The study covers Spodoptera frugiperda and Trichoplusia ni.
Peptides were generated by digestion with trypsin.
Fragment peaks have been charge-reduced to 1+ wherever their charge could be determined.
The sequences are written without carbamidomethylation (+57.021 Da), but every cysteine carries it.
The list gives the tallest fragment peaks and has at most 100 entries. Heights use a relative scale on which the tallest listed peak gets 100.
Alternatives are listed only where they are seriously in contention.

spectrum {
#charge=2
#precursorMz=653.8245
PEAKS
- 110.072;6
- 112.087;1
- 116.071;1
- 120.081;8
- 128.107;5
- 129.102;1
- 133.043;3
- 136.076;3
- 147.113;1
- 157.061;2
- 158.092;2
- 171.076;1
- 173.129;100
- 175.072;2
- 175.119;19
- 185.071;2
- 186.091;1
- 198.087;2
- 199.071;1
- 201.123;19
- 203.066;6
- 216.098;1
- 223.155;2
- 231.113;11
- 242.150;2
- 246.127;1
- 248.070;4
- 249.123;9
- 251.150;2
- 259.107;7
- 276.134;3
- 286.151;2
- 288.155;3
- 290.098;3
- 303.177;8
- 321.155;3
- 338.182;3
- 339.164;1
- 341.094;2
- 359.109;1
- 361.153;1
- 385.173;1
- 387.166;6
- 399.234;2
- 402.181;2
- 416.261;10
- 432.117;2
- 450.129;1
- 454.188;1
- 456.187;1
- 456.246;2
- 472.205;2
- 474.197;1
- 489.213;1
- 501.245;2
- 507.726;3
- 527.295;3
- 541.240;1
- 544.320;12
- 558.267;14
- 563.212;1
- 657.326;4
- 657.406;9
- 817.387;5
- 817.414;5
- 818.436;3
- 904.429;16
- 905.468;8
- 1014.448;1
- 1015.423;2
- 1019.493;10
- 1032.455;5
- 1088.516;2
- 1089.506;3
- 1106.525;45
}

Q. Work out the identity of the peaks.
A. 112.087 R-NH3 immonium, 133.043 C(cam) immonium, 158.092 y1-NH3, 173.129 a2, 175.072 internal SD-CO, 175.119 y1, 201.123 b2, 203.066 internal SD, 242.150 internal LQ, 248.070 internal SC, 286.151 y2-NH3, 288.155 b3, 290.098 internal SDS, 303.177 y2, 361.153 internal SCL, 385.173 b4-H2O, 399.234 y3-NH3, 402.181 internal CLQ, 416.261 y3, 450.129 internal SDSC, 472.205 b5-H2O, 489.213 internal SCLQ, 501.245 y8-H2O^2, 527.295 y4-NH3, 544.320 y4, 657.406 y5, 1019.493 y8, 1088.516 y9-H2O, 1089.506 y9-NH3, 1106.525 y9

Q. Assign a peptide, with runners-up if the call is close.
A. SISDSCLQLQR
Probability: 0.99
Other candidates: none

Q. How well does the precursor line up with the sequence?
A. Error in ppm: -0.2 (calculated m/z 653.8246).

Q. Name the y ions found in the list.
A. y1, y2, y3, y4, y5, y8 and y9.

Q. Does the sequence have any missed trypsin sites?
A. Missed sites: 0.

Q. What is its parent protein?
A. Islet cell autoantigen 1 (LOC118272754, A0A9R0D9I6, Spodoptera frugiperda), residues 41 to 51 (other genes whose proteins hold it: 2).